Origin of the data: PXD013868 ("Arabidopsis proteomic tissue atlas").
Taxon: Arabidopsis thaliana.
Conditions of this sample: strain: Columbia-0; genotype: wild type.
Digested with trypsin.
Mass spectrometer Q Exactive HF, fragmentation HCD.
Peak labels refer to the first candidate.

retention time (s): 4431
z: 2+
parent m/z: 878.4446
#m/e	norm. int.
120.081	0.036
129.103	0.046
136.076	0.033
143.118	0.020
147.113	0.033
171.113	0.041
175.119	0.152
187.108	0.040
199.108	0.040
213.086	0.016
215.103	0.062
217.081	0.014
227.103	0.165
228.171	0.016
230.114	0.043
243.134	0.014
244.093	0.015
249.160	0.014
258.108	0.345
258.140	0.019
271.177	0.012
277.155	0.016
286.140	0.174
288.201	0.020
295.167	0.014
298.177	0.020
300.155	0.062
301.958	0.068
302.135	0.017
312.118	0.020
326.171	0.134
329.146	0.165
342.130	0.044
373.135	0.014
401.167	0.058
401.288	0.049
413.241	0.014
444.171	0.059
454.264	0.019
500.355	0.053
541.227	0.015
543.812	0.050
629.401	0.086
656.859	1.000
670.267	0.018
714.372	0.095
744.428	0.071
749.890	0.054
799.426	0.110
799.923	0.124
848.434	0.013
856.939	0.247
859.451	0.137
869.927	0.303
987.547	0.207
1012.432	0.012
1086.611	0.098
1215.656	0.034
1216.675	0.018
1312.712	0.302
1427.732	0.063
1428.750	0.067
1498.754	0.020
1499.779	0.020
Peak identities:
  143.118 internal VA-CO
  171.113 internal VA
  175.119 y1
  199.108 internal PE-CO
  213.086 internal DP
  227.103 internal PE
  228.171 internal VK
  230.114 a2
  258.108 b2
  271.177 y2-NH3
  286.140 internal VAD
  288.201 y2
  326.171 internal PEV
  329.146 b3
  342.130 internal DPE
  401.288 y3
  444.171 b4
  454.264 internal PEVK
  500.355 y4
  541.227 b5
  543.812 y9^2+
  629.401 y5
  656.859 y11^2+
  670.267 b6
  714.372 y12^2+
  744.428 y6
  749.890 y13^2+
  799.426 y14^2+
  799.923 y14^2+ 13C
  859.451 y7
  869.927 p-NH3^2+
  987.547 y8
  1086.611 y9
  1215.656 y10
  1312.712 y11
  1427.732 y12
Possible peptides:
1) (carb)-DVADPEVKDDEVLIR, strong
Modified residues: carbamylation on the N-terminus
Elemental formula: C74H122N20O29
Monoisotopic mass: 1754.8687 Da
Precursor error: +3.4 ppm
Cleavages seen: 14 of 14
Observed mass: 1754.875 Da